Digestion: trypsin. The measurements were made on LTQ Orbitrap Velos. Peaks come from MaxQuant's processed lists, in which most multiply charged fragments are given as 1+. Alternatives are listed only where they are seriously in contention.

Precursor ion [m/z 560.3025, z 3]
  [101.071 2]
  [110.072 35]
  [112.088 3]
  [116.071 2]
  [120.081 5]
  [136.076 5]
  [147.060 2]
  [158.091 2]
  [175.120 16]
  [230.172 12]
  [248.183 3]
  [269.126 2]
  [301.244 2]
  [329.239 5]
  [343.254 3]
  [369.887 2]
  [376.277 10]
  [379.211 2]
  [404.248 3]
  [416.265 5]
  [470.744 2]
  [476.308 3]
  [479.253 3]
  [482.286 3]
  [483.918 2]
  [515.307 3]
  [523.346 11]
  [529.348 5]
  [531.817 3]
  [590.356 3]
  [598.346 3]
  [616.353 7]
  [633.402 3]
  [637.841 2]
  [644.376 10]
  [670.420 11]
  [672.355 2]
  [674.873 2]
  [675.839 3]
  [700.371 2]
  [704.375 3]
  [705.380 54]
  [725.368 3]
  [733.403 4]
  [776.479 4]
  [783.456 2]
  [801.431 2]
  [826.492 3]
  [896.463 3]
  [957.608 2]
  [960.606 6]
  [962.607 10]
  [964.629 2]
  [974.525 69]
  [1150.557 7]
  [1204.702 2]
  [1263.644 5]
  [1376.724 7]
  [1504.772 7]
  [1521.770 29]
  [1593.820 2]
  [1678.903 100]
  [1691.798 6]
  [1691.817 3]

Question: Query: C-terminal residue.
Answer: Arginine, symbol R.

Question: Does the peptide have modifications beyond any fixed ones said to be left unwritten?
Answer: Yes, it bears a TMT 6/10/11-plex tag on the N-terminus and propionamide on C5.

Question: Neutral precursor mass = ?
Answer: 1677.886 Da [(m/z − 1.00728) × 3].

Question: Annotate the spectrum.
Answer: 175.120 = y1 +R, 416.265 = y3 +IQ, 529.348 = y4 +I, 644.376 = y5 +D, 974.525 = y7 +C(pam)R, 675.839 = y10^2 +FND, 329.239 = b1 +(tmt)-V, 476.308 = b2 +F, 590.356 = b3 +N, 705.380 = b4 +D, 1150.557 = b7 +C(pam)RD, 1263.644 = b8 +I, 1376.724 = b9 +I, 1504.772 = b10 +Q, 158.091 = y1-17, 783.456 = y6-17, 479.253 = y7-17^2, 301.244 = a1, 1678.903 = prec, 101.071 = Q immonium, 112.088 = R-17 immonium, 120.081 = F immonium, 230.172 = intact tag

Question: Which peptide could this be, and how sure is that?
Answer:
1. (tmt)-VFNDC(pam)RDIIQR (prob. 99%)